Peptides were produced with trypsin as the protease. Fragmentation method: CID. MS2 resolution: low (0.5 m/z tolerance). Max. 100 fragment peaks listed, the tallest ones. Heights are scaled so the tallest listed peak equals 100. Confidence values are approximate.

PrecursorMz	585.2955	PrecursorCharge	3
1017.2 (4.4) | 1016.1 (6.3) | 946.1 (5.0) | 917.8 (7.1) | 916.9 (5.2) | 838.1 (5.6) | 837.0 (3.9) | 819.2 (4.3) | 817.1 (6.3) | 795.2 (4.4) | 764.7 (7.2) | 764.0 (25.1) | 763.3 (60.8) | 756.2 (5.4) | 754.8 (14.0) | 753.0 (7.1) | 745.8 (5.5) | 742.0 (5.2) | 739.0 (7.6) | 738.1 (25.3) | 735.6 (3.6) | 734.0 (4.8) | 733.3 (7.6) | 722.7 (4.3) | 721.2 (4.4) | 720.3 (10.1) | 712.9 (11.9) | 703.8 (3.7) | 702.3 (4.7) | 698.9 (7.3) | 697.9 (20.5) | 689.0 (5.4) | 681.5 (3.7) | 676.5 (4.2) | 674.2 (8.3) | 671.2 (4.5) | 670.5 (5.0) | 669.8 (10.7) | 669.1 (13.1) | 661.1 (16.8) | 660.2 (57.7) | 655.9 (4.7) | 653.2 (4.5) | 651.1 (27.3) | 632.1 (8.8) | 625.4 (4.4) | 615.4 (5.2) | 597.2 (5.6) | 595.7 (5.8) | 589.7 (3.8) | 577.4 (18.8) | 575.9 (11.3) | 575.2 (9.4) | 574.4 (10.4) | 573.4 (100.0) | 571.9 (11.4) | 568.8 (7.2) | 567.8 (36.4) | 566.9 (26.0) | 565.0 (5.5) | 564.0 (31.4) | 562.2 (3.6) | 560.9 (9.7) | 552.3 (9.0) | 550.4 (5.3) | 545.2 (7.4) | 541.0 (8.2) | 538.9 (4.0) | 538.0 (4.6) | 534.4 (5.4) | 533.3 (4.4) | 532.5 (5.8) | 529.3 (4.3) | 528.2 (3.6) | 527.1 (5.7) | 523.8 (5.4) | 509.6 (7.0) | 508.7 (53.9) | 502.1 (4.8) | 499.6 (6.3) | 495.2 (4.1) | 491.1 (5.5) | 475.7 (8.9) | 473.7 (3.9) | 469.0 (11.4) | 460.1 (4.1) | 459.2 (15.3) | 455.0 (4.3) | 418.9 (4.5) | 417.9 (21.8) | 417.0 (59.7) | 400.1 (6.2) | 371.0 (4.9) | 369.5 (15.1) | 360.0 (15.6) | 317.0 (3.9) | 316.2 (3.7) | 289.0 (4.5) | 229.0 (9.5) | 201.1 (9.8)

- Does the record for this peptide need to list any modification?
  No, nothing to report.

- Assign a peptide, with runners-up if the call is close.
  DLSSSLSQVVSSFGANR
Conf.: 99%

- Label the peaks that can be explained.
  763.3 = y15++, 417.0 = y4, 660.2 = b13-H2O++, 508.7 = b10++, 564.0 = y5, 651.1 = y6, 738.1 = y7, 417.9 = y4 iso1, 697.9 = b14++, 360.0 = y3, 459.2 = b9++, 369.5 = y7++, 669.1 = b13++, 469.0 = y9++, 575.9 = y11++, 720.3 = y14++ or y7-H2O, 229.0 = b2, 552.3 = b11++, 739.0 = y7 iso1, 565.0 = y5 iso1, 289.0 = y2

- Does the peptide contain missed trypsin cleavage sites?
  Missed sites: 0.

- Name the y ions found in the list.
  y2, y3, y4, y5, y6, y7, y9, y11 and y15.

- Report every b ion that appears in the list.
  b2, b9, b10, b11, b13 and b14.